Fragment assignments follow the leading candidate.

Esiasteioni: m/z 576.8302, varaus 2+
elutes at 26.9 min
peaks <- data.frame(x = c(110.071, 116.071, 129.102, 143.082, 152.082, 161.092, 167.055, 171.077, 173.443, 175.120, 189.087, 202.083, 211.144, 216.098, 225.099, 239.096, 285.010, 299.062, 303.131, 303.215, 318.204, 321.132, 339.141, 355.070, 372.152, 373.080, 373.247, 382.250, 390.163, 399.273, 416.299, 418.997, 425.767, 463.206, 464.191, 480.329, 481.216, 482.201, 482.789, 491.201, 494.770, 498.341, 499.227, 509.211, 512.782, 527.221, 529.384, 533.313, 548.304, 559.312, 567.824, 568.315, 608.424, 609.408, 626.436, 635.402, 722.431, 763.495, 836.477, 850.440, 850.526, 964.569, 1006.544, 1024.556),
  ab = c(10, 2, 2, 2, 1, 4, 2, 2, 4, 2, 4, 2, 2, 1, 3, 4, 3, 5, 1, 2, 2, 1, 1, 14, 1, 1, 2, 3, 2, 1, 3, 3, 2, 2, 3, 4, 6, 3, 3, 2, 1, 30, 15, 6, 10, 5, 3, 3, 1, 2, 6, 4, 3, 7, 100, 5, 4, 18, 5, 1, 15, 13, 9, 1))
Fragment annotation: 303.22 -> y2, 416.30 -> y3, 529.38 -> y4, 626.44 -> y5, 763.50 -> y6, 382.25 -> y6++, 850.53 -> y7, 425.77 -> y7++, 964.57 -> y8, 482.79 -> y8++, 533.31 -> y9++, 189.09 -> b2, 303.13 -> b3, 390.16 -> b4, 527.22 -> b5, 850.44 -> b8, 1006.54 -> b9, 129.10 -> y1-H2O, 399.27 -> y3-NH3, 609.41 -> y5-NH3, 171.08 -> b2-H2O, 372.15 -> b4-H2O, 509.21 -> b5-H2O, 494.77 -> b9-H2O++, 161.09 -> a2, 499.23 -> a5, 567.82 -> precursor-H2O++, 568.32 -> precursor-NH3++, 202.08 -> internal NS, 211.14 -> internal PI, 216.10 -> internal TN, 225.10 -> internal SH, 321.13 -> internal NSH-H2O, 339.14 -> internal NSH, 480.33 -> internal PILR, 110.07 -> immonium H
Suggested sequence: STNSHPILRK (prob. 0.99)
Molecular formula: C49H85N17O15; Theoretical neutral mass: 1151.6411 Da; Bonds covered: 9 of 9; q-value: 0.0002; Precursor neutral mass: 1151.646 Da

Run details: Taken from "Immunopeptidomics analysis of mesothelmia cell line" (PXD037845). The sample derives from Homo sapiens. The peptides were analyzed without enzymatic digestion. For these measurements the instrument was Orbitrap Fusion.